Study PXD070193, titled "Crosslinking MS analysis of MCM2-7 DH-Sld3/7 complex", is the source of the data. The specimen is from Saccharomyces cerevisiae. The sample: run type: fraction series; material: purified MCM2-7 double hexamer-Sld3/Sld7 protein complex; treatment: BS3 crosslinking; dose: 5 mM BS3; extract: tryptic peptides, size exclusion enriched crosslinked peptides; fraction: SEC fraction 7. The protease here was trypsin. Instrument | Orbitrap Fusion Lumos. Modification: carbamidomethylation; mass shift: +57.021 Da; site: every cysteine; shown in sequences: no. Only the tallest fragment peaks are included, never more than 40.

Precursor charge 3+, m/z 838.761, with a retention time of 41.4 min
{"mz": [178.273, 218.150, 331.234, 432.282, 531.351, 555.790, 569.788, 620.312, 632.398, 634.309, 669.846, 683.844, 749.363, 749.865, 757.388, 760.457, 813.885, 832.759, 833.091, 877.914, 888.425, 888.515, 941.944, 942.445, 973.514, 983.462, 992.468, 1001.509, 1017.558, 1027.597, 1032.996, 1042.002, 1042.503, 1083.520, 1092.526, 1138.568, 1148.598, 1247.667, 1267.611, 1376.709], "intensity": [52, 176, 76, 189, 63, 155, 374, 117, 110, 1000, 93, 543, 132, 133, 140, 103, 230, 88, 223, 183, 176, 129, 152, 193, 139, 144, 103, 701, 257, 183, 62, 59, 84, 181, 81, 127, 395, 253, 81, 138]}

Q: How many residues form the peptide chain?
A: 22 residues in total.

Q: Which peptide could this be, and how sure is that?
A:
#1 MTDVDRVAIHEVMEQQTVTIAK (near certain, 99%)

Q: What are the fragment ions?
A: 218.150 -> y2, 331.234 -> y3, 432.282 -> y4, 531.351 -> y5, 632.398 -> y6, 760.457 -> y7, 888.515 -> y8, 1017.558 -> y9, 1148.598 -> y10, 1247.667 -> y11, 1376.709 -> y12, 757.388 -> y13^2+, 888.425 -> b8, 1001.509 -> b9, 1138.568 -> b10, 569.788 -> b10^2+, 1267.611 -> b11, 634.309 -> b11^2+, 683.844 -> b12^2+, 749.363 -> b13^2+, 813.885 -> b14^2+, 877.914 -> b15^2+, 941.944 -> b16^2+, 992.468 -> b17^2+, 1042.002 -> b18^2+, 1092.526 -> b19^2+, 983.462 -> b17-H2O^2+, 1032.996 -> b18-H2O^2+, 1083.520 -> b19-H2O^2+, 973.514 -> a9, 832.759 -> precursor-H2O^3+, 833.091 -> precursor-NH3^3+, 749.865 -> b13^2+ isotope, 942.445 -> b16^2+ isotope, 1042.503 -> b18^2+ isotope

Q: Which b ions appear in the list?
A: b8, b9, b10, b11, b12, b13, b14, b15, b16, b17, b18 and b19.

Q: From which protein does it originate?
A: DNA replication licensing factor MCM3 (MCM3, P24279), residues 478 to 499.